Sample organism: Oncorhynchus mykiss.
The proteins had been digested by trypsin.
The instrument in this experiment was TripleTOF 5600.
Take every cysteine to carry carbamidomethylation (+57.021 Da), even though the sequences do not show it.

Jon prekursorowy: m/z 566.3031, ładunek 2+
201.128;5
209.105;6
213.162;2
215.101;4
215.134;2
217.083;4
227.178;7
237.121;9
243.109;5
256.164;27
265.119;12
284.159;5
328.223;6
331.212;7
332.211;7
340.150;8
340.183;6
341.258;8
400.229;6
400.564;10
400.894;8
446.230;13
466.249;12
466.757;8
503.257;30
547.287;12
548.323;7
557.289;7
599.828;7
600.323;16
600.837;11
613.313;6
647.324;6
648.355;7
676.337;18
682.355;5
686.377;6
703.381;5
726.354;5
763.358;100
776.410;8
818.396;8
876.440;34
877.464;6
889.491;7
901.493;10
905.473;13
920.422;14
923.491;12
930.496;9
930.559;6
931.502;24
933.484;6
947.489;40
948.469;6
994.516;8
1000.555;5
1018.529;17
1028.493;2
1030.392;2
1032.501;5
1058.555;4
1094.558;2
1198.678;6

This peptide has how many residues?
Peptide length = 11 residues.

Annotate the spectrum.
y4: 446.230
y5: 547.287
y6: 676.337
y7: 763.358
y8: 876.440
y9: 947.489
y10: 1018.529
b3: 256.164
b7: 686.377
prec-H2O(2+): 557.289

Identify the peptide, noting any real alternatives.
#1 LAAISETGVDR, probability 99%

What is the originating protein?
Proteasome subunit beta (Q9PT28), residues 199 to 209; number of other genes with the same peptide: 3.

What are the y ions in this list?
y4, y5, y6, y7, y8, y9 and y10.

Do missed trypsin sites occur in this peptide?
None were missed.

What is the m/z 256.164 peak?
The peak at m/z 256.164 comes from b3, that is, the first 3 residues (LAA), charge 1+.